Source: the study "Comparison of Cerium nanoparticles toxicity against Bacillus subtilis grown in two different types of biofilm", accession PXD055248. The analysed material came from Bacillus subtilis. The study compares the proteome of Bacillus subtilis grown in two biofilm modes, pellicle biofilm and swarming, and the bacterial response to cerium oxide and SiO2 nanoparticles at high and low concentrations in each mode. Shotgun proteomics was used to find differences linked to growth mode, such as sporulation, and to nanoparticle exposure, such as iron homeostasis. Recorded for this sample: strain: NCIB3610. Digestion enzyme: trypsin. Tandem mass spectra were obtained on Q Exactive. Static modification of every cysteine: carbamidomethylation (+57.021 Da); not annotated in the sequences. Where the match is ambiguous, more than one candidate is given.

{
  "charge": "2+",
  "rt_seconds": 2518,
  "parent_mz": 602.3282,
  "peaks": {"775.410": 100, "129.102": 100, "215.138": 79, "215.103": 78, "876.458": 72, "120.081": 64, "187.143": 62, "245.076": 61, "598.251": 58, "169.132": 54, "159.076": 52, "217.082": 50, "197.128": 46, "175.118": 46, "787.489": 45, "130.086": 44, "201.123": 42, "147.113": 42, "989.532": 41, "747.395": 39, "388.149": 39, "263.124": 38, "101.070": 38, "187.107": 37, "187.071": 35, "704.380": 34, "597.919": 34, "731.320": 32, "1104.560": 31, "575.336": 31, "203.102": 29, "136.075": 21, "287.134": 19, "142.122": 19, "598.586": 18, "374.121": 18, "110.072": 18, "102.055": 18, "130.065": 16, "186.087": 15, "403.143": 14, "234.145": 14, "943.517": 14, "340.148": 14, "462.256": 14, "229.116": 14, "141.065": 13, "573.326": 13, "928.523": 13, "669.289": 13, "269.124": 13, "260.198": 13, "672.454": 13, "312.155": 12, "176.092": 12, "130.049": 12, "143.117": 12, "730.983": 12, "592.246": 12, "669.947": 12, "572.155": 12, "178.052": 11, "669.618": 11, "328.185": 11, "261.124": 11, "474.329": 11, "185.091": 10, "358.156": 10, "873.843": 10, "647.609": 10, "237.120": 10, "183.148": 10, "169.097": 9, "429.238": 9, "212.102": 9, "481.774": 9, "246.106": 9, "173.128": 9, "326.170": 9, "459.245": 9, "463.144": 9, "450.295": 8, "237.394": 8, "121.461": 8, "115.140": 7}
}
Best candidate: VDLTAELDLSK
Confidence: confident, 99%
Molecular formula: C52H90N12O20 | Calculated monoisotopic mass: 1202.6394 Da | Precursor mass error: +2.0 ppm | Intensity explained: 31% | Cleavages seen: 9 of 10 | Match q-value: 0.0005 | Source protein: Dihydroneopterin aldolase (folB, P28823) | Protein positions: 30-40 | Species: Bacillus subtilis | Neutral mass: 1202.642 Da
Annotation:
mz,ion
147.113,y1+
234.145,y2+
462.256,y4+
575.336,y5+
704.380,y6+
775.410,y7+
876.458,y8+
989.532,y9+
1104.560,y10+
215.103,b2+
328.185,b3+
429.238,b4+
129.102,y1-H2O+
130.086,y1-NH3+
187.107,a2+
102.055,imm E